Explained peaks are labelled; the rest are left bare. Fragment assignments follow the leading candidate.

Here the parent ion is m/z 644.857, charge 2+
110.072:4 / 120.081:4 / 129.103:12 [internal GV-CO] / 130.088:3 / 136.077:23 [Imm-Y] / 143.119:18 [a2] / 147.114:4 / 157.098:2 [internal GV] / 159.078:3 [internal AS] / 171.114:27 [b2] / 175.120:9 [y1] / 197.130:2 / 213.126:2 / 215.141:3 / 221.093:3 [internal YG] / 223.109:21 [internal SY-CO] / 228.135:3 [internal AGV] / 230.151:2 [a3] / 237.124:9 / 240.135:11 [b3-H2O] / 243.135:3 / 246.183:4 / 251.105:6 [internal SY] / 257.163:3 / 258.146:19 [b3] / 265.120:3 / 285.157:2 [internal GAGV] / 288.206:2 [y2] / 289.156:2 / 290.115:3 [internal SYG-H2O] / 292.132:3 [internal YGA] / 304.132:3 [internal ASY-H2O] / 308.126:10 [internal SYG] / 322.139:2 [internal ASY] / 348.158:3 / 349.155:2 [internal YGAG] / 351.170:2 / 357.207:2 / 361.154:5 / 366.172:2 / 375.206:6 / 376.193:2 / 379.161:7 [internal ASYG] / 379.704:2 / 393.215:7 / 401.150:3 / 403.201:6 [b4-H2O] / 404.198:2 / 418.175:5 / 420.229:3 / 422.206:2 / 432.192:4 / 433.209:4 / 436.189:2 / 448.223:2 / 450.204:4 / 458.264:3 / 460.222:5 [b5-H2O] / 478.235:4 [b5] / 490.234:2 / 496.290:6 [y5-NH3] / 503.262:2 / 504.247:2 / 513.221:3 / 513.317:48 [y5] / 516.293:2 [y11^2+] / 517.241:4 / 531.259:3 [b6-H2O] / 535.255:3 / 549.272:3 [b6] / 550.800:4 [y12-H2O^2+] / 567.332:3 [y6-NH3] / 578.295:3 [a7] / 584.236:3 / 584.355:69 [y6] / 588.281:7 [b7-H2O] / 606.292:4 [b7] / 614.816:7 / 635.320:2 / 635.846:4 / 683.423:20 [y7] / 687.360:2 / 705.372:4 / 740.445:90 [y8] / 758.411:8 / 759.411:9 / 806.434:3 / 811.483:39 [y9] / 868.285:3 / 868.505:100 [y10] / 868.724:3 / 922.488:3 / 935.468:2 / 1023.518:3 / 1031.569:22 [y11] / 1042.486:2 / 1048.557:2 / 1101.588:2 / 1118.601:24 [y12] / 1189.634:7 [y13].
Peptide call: VASYGAGVAPGALR [very high, 99%]
Chemical formula: C57H93N17O17
Theoretical neutral mass: 1287.6935 Da
Protein match: Hypoxanthine phosphoribosyltransferase (hpt, A0A4P6HKS9)
Protein positions: 65-78
Measured neutral mass: 1287.699 Da
Order not fixed by the main ion series: P10-A12

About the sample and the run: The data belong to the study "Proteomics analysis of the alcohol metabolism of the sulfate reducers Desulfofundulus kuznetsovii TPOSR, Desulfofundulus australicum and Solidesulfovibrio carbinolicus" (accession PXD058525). The sample: material: cells; genotype: wild type; treatment: electron donor: methanol; dose: 20 mM; medium: sulfate basal medium with cobalt and vitamin B12; time: mid-exponential phase. Digestion enzyme: trypsin. Peptides were fragmented with HCD and the spectra were recorded on Orbitrap Exploris 480.